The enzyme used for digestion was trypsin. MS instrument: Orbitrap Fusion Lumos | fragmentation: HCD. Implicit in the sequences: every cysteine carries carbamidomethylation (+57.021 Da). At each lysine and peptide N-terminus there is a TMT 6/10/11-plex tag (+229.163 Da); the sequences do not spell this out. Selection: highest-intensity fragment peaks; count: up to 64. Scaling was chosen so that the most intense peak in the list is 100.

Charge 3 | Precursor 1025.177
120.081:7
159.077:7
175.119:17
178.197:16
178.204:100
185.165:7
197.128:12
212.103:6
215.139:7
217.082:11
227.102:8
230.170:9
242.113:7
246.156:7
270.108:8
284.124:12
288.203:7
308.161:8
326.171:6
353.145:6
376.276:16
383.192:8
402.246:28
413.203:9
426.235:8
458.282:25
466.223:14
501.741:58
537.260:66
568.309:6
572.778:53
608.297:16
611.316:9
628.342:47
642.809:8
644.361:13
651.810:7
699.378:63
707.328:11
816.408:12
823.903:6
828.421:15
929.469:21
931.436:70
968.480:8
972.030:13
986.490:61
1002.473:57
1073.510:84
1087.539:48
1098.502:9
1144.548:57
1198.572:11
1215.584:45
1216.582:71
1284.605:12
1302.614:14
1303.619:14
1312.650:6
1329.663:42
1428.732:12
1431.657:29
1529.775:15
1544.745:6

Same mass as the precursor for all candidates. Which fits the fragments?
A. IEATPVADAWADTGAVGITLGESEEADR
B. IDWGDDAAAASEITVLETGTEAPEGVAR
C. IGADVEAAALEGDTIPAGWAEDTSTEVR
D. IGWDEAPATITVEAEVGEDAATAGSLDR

Answer: B

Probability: 99%
Fragment assignments:
- b8, 1073.510
- y12, 1216.582
- b6, 931.436
- y7, 699.378
- y10, 986.490
- b7, 1002.473
- b9, 1144.548
- y11, 1087.539
- y6, 628.342
- b10, 1215.584
- y13, 1329.663
- b12, 1431.657
- y4, 402.246
- b2, 458.282
- y9, 929.469
- y1, 175.119
- y15, 1529.775
- y8, 828.421
- b11 13C, 1303.619
- b11, 1302.614
- b3, 644.361
- b11-H2O, 1284.605
- b5, 816.408
- y14, 1428.732
- internal IT-H2O, 197.128
- internal PEG, 284.124
- y12-H2O, 1198.572
- internal SE, 217.082
- y6-NH3, 611.316
- whole tag, 230.170
- internal PEGV, 383.192
- y10-H2O, 968.480
- internal PE, 227.102
- y2, 246.156
- internal AS, 159.077
- internal IT, 215.139
- b13, 1544.745